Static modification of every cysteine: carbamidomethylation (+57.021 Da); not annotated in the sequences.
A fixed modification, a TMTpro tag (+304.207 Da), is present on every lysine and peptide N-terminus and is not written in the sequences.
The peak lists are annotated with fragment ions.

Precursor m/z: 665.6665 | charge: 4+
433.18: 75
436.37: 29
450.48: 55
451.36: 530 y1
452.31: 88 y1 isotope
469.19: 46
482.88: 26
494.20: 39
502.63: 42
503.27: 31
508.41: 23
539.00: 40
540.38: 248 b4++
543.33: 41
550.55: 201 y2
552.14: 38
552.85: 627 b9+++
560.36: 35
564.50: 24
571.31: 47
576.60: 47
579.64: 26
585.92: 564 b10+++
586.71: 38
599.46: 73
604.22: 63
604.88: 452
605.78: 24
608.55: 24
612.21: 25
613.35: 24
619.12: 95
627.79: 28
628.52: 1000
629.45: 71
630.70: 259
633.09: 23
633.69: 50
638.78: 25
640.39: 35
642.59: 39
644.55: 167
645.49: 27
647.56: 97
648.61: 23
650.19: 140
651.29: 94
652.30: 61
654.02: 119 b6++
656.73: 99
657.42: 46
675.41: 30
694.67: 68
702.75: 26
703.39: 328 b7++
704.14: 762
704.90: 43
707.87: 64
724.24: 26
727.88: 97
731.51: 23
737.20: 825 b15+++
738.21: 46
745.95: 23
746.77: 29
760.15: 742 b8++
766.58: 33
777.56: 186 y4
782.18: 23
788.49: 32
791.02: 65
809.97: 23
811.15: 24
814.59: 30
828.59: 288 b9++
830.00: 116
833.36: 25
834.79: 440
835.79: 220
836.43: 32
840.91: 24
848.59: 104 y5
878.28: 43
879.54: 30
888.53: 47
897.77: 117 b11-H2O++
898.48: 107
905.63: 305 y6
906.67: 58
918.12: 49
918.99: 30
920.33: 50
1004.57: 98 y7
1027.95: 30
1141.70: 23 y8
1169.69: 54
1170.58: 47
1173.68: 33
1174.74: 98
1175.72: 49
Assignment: NKLDQVVIHVGALNVK (0.99)
Calculated monoisotopic mass: 2658.6366 Da; Precursor mass error: +0.1 ppm; Share of listed intensity explained: 44%

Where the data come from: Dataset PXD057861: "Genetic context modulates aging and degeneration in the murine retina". The sample derives from Mus musculus. Protease for the digest: trypsin. Spectra from Orbitrap Eclipse, fragmentation method CID. The fragment scans are low resolution (about ±0.5 m/z).